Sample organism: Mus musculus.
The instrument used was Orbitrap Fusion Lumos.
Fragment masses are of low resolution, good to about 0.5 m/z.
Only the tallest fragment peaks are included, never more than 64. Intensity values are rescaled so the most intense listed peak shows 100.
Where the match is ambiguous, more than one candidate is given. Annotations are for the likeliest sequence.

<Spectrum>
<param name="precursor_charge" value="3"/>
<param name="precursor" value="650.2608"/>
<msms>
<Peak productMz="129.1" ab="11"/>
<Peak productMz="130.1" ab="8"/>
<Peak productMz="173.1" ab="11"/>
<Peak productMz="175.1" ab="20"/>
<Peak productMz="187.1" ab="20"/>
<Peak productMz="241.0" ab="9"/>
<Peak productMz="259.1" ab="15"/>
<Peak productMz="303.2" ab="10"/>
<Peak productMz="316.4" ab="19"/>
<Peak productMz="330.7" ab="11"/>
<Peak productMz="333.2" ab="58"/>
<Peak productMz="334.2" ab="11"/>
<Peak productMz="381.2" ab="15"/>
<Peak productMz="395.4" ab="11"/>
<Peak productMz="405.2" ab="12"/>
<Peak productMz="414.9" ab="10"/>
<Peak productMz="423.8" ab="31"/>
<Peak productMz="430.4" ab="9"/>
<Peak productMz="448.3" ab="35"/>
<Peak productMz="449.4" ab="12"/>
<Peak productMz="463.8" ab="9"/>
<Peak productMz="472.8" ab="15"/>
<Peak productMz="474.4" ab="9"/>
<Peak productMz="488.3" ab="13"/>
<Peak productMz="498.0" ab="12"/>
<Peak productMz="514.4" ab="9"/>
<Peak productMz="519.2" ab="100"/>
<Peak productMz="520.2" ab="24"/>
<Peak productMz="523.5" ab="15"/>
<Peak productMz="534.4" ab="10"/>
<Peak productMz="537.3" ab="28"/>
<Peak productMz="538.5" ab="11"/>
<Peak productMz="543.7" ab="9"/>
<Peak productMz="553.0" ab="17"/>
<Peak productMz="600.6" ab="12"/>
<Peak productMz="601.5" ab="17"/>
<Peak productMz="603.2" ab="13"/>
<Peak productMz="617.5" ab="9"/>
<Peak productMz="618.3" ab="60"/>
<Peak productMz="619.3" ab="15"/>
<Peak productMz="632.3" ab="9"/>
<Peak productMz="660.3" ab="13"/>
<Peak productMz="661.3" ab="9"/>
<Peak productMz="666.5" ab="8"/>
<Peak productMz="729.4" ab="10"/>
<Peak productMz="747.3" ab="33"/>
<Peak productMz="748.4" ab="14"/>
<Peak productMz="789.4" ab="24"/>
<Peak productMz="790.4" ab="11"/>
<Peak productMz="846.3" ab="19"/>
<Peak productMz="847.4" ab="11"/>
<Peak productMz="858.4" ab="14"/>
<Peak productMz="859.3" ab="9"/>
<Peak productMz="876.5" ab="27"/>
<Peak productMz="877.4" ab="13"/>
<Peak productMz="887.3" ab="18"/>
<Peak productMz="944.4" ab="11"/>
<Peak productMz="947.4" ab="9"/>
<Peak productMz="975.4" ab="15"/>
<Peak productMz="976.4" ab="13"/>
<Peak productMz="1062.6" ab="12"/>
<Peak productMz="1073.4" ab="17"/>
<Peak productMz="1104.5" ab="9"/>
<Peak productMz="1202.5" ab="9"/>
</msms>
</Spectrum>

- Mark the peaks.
  175.1 y1, 330.7 b6-H3PO4²⁺, 333.2 y3, 395.4 b7-H3PO4²⁺, 405.2 b3, 423.8 b8-H3PO4²⁺, 448.3 y4, 449.4 y4 iso1, 463.8 b8-H2O²⁺, 472.8 b8²⁺, 488.3 b9-H3PO4²⁺, 519.2 y5, 520.2 y5 iso1, 534.4 b4, 537.3 b9²⁺, 603.2 b5-H3PO4, 617.5 b11-H3PO4²⁺, 618.3 y6, 619.3 y6 iso1, 660.3 b6-H3PO4, 666.5 b11²⁺, 747.3 y7, 748.4 y7 iso1, 789.4 b7-H3PO4, 790.4 b7-H3PO4 iso1, 846.3 b8-H3PO4, 847.4 b8-H3PO4 iso1, 858.4 y8-H2O, 859.3 y8-H2O iso1, 876.5 y8, 877.4 y8 iso1, 887.3 b7, 944.4 b8, 975.4 b9-H3PO4, 1062.6 y10, 1073.4 b9, 1202.5 b10

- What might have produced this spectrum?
  - (-17.03)-QHRES(+79.97)GEGEEEVADSAR (99%)

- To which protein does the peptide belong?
  Leucine-rich repeat-containing protein 47 (Lrrc47, Q505F5), residues 289 to 305.

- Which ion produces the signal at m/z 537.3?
  Peak at m/z 537.3, assigned b9²⁺: the first 9 residues (QHRESGEGE), charge 2+.

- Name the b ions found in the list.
  b3, b4, b7, b8, b9, b10 and b11.

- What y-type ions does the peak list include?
  y1, y3, y4, y5, y6, y7, y8 and y10.